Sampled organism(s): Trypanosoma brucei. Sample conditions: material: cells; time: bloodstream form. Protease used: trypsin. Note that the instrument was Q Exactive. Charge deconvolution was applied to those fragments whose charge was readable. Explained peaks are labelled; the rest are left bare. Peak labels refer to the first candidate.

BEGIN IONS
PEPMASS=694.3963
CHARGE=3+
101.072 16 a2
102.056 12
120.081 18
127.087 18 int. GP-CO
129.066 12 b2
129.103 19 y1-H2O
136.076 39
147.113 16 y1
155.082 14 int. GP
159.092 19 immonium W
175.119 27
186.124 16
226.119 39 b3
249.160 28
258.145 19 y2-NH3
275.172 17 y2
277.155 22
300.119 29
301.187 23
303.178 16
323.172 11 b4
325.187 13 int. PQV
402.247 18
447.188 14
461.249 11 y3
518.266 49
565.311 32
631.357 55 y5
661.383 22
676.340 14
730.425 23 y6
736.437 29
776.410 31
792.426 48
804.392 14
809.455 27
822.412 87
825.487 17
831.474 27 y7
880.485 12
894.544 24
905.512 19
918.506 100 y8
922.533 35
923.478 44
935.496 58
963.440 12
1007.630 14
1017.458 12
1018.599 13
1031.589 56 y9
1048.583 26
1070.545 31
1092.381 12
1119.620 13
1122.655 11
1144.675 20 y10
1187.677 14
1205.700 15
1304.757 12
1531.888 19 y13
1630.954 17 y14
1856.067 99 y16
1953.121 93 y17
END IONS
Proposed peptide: AGPPQVTTK[+57.0215]IISTVIGWQK
Match confidence: favoured
Observed mass: 2080.167 Da